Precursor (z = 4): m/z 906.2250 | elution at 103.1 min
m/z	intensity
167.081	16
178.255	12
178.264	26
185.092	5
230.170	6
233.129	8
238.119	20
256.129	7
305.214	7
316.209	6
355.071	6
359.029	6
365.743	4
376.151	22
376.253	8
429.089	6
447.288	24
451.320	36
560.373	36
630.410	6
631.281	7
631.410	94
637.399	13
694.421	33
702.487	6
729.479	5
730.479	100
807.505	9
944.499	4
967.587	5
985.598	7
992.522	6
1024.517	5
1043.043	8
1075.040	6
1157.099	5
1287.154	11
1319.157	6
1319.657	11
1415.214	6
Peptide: (tmtpro)-AAIAVPSAPYDITC(cam)LESFRDSM(ox)VLGWK(tmtpro)
Confidence: highly likely
Modified residues: a TMTpro tag on the N-terminus, carbamidomethylation on C14, oxidation on M22 and a TMTpro tag on K27 | Molecular formula: C151[13C]14H259N35[15N]4O47S2 | Precursor error: -4.4 ppm | Share of listed intensity explained: 82% | Backbone bonds with an ion: 13 of 26 | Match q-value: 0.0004
Matched peaks: 451.320 [y(1) +K(tmtpro)], 637.399 [y(2) +W], 694.421 [y(3) +G], 807.505 [y(4) +L], 944.499 [y(13)^2+], 1024.517 [y(14)^2+ +C(cam)], 1075.040 [y(15)^2+ +T], 1319.157 [y(19)^2+], 376.253 [b(1) +(tmtpro)-A], 447.288 [b(2) +A], 560.373 [b(3) +I], 631.410 [b(4) +A], 730.479 [b(5) +V], 985.598 [b(8) +PSA], 992.522 [y(14)-CH4SO^2+], 1043.043 [y(15)-CH4SO^2+], 1287.154 [y(19)-CH4SO^2+], 967.587 [b(8)-H2O], 702.487 [a(5)], 167.081 [PS-H2O internal], 185.092 [PS internal], 238.119 [PSA-H2O internal], 256.129 [PSA internal], 376.151 [PYD internal], 305.214 [tag ion], 1319.657 [y(19)^2+ M+1]

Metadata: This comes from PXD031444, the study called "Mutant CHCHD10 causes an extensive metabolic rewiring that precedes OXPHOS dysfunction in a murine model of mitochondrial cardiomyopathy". The sample derives from Mus musculus. Sample details: material: heart. Proteins were cut into peptides with trypsin. MS instrument: Orbitrap Fusion Lumos | fragmentation: HCD.